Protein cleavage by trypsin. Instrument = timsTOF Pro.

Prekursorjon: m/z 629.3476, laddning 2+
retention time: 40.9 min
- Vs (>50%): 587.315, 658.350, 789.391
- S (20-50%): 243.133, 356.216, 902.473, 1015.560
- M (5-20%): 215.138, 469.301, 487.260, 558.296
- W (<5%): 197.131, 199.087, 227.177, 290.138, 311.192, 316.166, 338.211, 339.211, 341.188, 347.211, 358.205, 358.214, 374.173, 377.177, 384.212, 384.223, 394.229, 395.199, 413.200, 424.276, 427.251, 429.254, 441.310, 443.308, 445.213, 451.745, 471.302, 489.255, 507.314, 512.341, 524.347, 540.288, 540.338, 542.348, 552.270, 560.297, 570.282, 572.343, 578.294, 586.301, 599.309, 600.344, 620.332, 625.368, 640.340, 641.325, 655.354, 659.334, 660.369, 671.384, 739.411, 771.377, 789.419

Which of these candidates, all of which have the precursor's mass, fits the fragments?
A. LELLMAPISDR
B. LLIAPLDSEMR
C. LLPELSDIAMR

Candidate A. b and y ion matches: 13 for A, 1 for B and 1 for C.

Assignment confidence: confident, 99%
Peak labels:
215.138	a2
243.133	b2
316.166	int. LMA
338.211	b3-H2O
356.216	b3
358.214	int. LLM
377.177	y3
395.199	y7++
413.200	int. PISD
429.254	int. LLMA
451.745	y8++
469.301	b4
487.260	int. ELLM
570.282	y5-NH3
572.343	a5
587.315	y5
600.344	b5
640.340	y6-H2O
641.325	y6-NH3
658.350	y6
671.384	b6
771.377	y7-H2O
789.391	y7
902.473	y8
1015.560	y9